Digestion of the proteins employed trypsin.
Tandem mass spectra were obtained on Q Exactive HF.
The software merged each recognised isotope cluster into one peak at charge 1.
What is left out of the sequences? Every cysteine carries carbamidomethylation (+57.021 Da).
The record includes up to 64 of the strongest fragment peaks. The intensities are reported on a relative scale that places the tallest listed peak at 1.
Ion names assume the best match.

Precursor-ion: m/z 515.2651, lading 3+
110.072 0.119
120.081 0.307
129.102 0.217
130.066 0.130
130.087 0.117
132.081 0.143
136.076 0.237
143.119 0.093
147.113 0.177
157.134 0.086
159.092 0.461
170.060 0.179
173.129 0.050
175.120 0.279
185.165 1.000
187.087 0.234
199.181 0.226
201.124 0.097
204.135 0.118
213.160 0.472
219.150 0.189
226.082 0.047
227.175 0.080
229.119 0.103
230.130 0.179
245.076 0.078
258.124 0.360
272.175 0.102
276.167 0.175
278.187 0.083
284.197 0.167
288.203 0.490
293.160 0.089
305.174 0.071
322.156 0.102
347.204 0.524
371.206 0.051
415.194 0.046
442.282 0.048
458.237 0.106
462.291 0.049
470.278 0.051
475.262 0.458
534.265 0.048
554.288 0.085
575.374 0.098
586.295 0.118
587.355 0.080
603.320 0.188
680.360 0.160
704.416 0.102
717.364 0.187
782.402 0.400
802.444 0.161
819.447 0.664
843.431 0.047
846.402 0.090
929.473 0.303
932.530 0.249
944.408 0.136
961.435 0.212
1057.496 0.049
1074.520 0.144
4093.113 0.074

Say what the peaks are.
ion	m/z
y1 +R	175.120
y2 +T	276.167
y3 +A	347.204
y4 +Q	475.262
y5 +Q	603.320
y6 +N	717.364
y7 +E	846.402
y8 +D	961.435
y9 +L	1074.520
b2 +IV	213.160
b3 +A	284.197
b4 +W	470.278
y4-17	458.237
y5-17	586.295
y5-18^2	293.160
y7-17^2	415.194
y8-17	944.408
y9-17	1057.496
a2	185.165
a4	442.282
internal-LD-28	201.124
internal-LD	229.119
internal-AW-28	230.130
internal-DE	245.076
internal-AW	258.124
internal-AWL	371.206
Imm-W	159.092

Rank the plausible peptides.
{"IVAWLDENQQATR": "99%"}